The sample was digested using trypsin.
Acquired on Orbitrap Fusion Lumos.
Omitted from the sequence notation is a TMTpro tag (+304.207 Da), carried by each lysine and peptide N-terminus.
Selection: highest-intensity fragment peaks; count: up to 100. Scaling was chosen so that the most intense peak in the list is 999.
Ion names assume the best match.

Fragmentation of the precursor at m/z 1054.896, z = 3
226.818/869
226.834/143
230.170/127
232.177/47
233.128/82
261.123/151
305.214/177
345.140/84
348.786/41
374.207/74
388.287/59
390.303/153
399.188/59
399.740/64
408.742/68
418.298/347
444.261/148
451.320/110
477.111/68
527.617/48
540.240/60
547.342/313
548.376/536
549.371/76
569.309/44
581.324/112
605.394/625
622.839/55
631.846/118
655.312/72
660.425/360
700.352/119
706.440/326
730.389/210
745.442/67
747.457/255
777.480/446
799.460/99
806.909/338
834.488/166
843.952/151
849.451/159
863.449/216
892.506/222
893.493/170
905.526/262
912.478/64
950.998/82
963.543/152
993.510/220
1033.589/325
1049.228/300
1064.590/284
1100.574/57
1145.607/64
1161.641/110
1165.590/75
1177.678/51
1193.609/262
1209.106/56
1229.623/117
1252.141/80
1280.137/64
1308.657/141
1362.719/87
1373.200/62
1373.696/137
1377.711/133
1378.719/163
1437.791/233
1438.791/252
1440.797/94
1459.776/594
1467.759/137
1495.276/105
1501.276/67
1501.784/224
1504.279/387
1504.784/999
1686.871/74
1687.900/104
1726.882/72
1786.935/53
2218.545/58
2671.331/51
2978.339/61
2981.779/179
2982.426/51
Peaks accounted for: none made
ID: unidentified